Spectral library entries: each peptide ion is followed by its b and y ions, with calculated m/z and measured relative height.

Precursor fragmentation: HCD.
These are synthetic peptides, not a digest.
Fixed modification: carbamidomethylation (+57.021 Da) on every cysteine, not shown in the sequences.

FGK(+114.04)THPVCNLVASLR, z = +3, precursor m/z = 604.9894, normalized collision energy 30
[175.119, 150] (y1);
[205.097, 80] (b2);
[375.235, 170] (y3);
[441.235, 80] (b7 2+);
[446.272, 860] (y4);
[466.753, 40] (y8 2+);
[521.250, 90] (b8 2+);
[545.341, 1000] (y5);
[548.283, 70] (b4);
[564.813, 360] (y10 2+);
[578.272, 320] (b9 2+);
[633.343, 110] (y11 2+);
[634.814, 300] (b10 2+);
[658.425, 240] (y6);
[683.867, 100] (y12 2+);
[685.342, 320] (b5);
[719.867, 40] (b12 2+);
[772.468, 240] (y7);
[804.936, 260] (y13 2+);
[833.446, 750] (y14 2+);
[881.463, 70] (b7);
[932.498, 430] (y8);
[1031.567, 60] (y9);
[1041.493, 50] (b8);
[1128.619, 280] (y10);
[1155.536, 70] (b9)

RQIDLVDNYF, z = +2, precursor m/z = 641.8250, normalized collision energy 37
[166.086, 270] (y1);
[285.167, 40] (b2);
[329.150, 200] (y2);
[363.219, 10] (b6 2+);
[398.251, 80] (b3);
[513.278, 1000] (b4);
[559.285, 50] (b9 2+);
[626.362, 880] (b5);
[725.430, 370] (b6);
[840.457, 1000] (b7);
[954.500, 830] (b8);
[1117.564, 30] (b9)

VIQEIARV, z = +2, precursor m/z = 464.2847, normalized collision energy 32
[118.086, 10] (y1);
[213.160, 110] (b2);
[229.658, 20] (y4 2+);
[274.187, 50] (y2);
[341.218, 30] (b3);
[345.224, 180] (y3);
[358.208, 30] (y6 2+);
[414.751, 10] (y7 2+);
[458.309, 210] (y4);
[470.261, 30] (b4);
[587.351, 400] (y5);
[715.410, 1000] (y6);
[828.494, 80] (y7)

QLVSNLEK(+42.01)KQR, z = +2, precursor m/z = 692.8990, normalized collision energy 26
[175.119, 130] (y1);
[242.150, 530] (b2);
[303.178, 190] (y2);
[341.218, 310] (b3);
[428.250, 30] (b4);
[431.272, 120] (y3);
[479.277, 70] (y7 2+);
[522.793, 310] (y8 2+);
[572.328, 510] (y9 2+);
[601.378, 260] (y4);
[628.870, 180] (y10 2+);
[655.377, 20] (b6);
[730.421, 300] (y5);
[784.420, 20] (b7);
[843.505, 190] (y6);
[957.548, 260] (y7);
[1044.580, 1000] (y8);
[1143.648, 700] (y9);
[1210.679, 30] (b10);
[1256.732, 20] (y10)

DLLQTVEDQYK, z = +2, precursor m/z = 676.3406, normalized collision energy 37
[147.113, 180] (y1);
[229.118, 1000] (b2);
[310.176, 250] (y2);
[342.202, 120] (b3);
[438.235, 170] (y3);
[470.261, 10] (b4);
[553.262, 290] (y4);
[571.309, 20] (b5);
[682.304, 350] (y5);
[781.373, 260] (y6);
[882.420, 390] (y7);
[1010.479, 100] (y8);
[1123.563, 40] (y9)

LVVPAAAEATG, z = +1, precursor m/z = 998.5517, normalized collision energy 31
[177.087, 20] (y2);
[213.160, 380] (b2);
[248.124, 30] (y3);
[312.228, 150] (b3);
[377.167, 40] (y4);
[409.281, 70] (b4);
[448.204, 40] (y5);
[480.318, 70] (b5);
[519.241, 60] (y6);
[551.355, 180] (b6);
[622.392, 130] (b7);
[687.331, 1000] (y8);
[751.435, 170] (b8);
[786.399, 120] (y9);
[822.472, 120] (b9);
[923.520, 40] (b10)

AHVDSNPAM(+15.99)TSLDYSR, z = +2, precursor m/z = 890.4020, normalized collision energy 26
[175.119, 33] (y1);
[209.103, 1000] (b2);
[262.151, 67] (y2);
[308.172, 533] (b3);
[423.199, 267] (b4);
[425.214, 267] (y3);
[510.231, 100] (b5);
[540.241, 100] (y4);
[578.769, 67] (y10 2+);
[624.274, 433] (b6);
[721.326, 33] (b7);
[740.357, 67] (y6);
[792.363, 67] (b8);
[841.405, 167] (y7);
[854.883, 167] (y15 2+);
[939.399, 100] (b9);
[988.440, 67] (y8);
[1059.478, 33] (y9);
[1156.530, 600] (y10);
[1270.573, 133] (y11);
[1355.590, 67] (b13);
[1357.605, 200] (y12);
[1472.632, 333] (y13);
[1571.701, 367] (y14)

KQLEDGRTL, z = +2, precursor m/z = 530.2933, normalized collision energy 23
[132.102, 10] (y1);
[233.150, 30] (y2);
[257.161, 120] (b2);
[370.245, 120] (b3);
[414.222, 60] (b7 2+);
[446.272, 430] (y4);
[464.746, 70] (b8 2+);
[466.246, 220] (y8 2+);
[499.287, 80] (b4);
[561.299, 220] (y5);
[614.314, 310] (b5);
[690.342, 330] (y6);
[803.426, 1000] (y7);
[931.484, 920] (y8)

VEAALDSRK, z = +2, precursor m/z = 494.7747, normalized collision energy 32
[229.118, 700] (b2);
[300.155, 190] (b3);
[345.201, 110] (y6 2+);
[380.719, 230] (y7 2+);
[390.246, 380] (y3);
[505.273, 240] (y4);
[618.357, 310] (y5);
[689.394, 300] (y6);
[760.431, 1000] (y7);
[889.474, 290] (y8)

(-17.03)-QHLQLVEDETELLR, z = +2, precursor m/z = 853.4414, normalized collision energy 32
[175.119, 120] (y1);
[249.098, 1000] (b2);
[288.203, 40] (y2);
[362.182, 540] (b3);
[401.287, 80] (y3);
[490.241, 860] (b4);
[530.330, 20] (y4);
[603.325, 370] (b5);
[631.377, 100] (y5);
[702.393, 70] (b6);
[760.420, 180] (y6);
[831.436, 20] (b7);
[875.447, 210] (y7);
[1004.490, 530] (y8);
[1103.558, 610] (y9);
[1216.642, 450] (y10);
[1344.701, 240] (y11);
[1418.680, 20] (b12);
[1457.785, 100] (y12)

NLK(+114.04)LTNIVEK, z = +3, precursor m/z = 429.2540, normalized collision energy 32
[147.113, 520] (y1);
[228.134, 640] (b2);
[235.640, 50] (b3 2+);
[244.658, 20] (y4 2+);
[276.155, 610] (y2);
[375.224, 1000] (y3);
[470.272, 320] (b3);
[488.308, 360] (y4);
[529.814, 90] (y8 2+);
[583.356, 100] (b4);
[586.356, 210] (y9 2+);
[602.351, 410] (y5);
[684.404, 110] (b5);
[703.398, 520] (y6);
[798.447, 140] (b6);
[816.483, 250] (y7)

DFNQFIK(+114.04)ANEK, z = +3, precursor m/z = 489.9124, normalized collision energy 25
[147.113, 130] (y1);
[263.103, 350] (b2);
[276.155, 60] (y2);
[352.190, 750] (y5 2+);
[377.146, 90] (b3);
[390.198, 260] (y3);
[408.732, 390] (y6 2+);
[461.235, 860] (y4);
[482.267, 270] (y7 2+);
[504.251, 30] (b7 2+);
[505.204, 240] (b4);
[546.296, 250] (y8 2+);
[603.317, 1000] (y9 2+);
[652.273, 300] (b5);
[676.852, 70] (y10 2+);
[703.373, 850] (y5);
[765.357, 90] (b6);
[816.457, 360] (y6);
[963.526, 470] (y7)